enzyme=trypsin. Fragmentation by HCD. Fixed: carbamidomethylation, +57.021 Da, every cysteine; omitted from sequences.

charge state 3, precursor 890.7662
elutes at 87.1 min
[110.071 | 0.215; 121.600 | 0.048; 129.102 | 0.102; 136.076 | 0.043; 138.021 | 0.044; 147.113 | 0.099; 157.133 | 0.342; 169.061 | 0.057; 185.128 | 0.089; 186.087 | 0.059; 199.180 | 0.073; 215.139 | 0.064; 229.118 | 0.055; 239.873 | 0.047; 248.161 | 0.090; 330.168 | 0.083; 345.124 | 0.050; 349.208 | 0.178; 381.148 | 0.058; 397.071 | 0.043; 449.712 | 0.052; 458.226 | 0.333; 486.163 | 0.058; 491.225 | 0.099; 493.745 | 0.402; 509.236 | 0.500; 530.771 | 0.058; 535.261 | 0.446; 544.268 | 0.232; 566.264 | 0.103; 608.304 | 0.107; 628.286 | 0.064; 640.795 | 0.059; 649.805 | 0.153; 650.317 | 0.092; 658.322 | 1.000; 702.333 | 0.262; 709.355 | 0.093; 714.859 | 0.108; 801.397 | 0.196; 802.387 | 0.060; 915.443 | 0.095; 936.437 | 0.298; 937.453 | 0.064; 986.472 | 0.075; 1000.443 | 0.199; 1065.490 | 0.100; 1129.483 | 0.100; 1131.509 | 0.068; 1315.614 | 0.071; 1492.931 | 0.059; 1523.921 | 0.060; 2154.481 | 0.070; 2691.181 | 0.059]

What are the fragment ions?
147.113 = y1 +K | 248.161 = y2 +T | 349.208 = y3 +T | 509.236 = y4 +C | 608.304 = y5 +V | 709.355 = y6 +T | 1000.443 = y9 +GSM(ox) | 1129.483 = y10 +E | 185.128 = b2 +AL | 702.333 = b6 | 801.397 = b7 +V | 915.443 = b8 +N | 458.226 = b8^2+ | 986.472 = b9 +A | 493.745 = b9^2+ | 544.268 = b10^2+ +T | 658.322 = b12^2+ +LD | 714.859 = b13^2+ +L | 129.102 = y1-18 | 491.225 = y4-18 | 1065.490 = y10-64 | 449.712 = b8-17^2+ | 535.261 = b10-18^2+ | 649.805 = b12-17^2+ | 157.133 = a2 | 186.087 = internal NA | 215.139 = internal TL | 229.118 = internal LD | 110.071 = Imm-H

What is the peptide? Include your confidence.
ALNEHHVNATLDLIEGSM(ox)TVCTTK
Conf.: 0.99

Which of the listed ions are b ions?
b2, b6, b7, b8, b9, b10, b12 and b13.

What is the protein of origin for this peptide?
KRR1 small subunit processome component homolog (KRR1, Q13601), residues 82 to 105.